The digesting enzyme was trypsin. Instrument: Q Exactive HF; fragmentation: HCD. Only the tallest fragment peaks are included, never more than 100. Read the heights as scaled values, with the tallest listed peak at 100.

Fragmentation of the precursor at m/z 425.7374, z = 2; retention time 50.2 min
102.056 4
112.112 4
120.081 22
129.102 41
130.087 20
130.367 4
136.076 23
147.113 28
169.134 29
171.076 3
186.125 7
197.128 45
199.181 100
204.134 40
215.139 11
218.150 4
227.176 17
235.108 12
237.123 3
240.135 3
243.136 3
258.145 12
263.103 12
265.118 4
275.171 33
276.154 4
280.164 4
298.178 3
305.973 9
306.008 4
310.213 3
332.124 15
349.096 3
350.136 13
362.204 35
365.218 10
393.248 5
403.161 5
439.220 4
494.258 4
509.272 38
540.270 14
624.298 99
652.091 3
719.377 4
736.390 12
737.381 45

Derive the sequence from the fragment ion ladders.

The neutral mass of the precursor (m/z 425.7374, 2+) is 849.460 Da.

y ions read from the C-terminal end; the starting point is water plus a proton (19.018):
y1 147.113: +128.095 = K
y2 204.134: +57.021 = G
y3 275.171: +71.037 = A
y4 362.204: +87.033 = S
y5 509.272: +147.068 = F
y6 624.298: +115.026 = D
y7 737.381: +113.083 = L/I
From the end of the y ladder to the whole peptide (MH+): 113.09 = L/I

The sequence assigned to this spectrum is LLDFSAGK, and its computed mass is 849.460 Da. These steps cannot tell L from I.

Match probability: 0.99
What each peak is:
* 120.081 = imm F
* 129.102 = y1-H2O
* 130.087 = y1-NH3
* 147.113 = y1
* 186.125 = y2-H2O
* 199.181 = a2
* 204.134 = y2
* 227.176 = b2
* 235.108 = internal FS
* 258.145 = y3-NH3
* 263.103 = internal DF
* 275.171 = y3
* 332.124 = internal DFS-H2O
* 350.136 = internal DFS
* 362.204 = y4
* 509.272 = y5
* 624.298 = y6
* 719.377 = y7-H2O
* 737.381 = y7